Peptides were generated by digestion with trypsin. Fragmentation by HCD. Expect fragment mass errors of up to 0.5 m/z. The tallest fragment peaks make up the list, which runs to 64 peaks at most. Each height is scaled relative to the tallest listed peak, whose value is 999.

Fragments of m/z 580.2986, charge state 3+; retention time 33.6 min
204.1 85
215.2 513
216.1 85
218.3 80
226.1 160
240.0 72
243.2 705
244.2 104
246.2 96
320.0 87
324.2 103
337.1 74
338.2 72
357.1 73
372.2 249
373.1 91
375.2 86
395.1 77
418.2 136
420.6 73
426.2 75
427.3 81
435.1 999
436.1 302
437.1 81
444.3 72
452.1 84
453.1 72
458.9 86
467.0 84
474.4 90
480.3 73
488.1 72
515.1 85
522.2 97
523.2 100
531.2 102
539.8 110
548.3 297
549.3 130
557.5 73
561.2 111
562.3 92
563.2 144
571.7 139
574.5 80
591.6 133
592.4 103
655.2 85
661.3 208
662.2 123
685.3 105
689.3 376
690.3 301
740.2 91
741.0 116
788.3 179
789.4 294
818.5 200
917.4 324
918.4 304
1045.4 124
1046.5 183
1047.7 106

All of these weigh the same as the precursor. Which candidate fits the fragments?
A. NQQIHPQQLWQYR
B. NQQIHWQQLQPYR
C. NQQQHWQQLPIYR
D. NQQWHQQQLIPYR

D, which is NQQWHQQQLIPYR. In terms of matched b and y ions, the counts are 4 for A, 7 for B, 11 for C and 16 for D.

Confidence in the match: very high, 99%
Identified fragments: 435.1 -> y3 | 243.2 -> b2 | 215.2 -> a2 | 917.4 -> y7 | 436.1 -> y3 isotope | 548.3 -> y4 | 789.4 -> y6 | 661.3 -> y5 | 591.6 -> y9++ | 549.3 -> y4 isotope | 1045.4 -> y8 | 539.8 -> b8++ | 685.3 -> y10++ | 523.2 -> y8++ | 320.0 -> y2-H2O | 574.5 -> precursor-H2O+++ | 218.3 -> y3++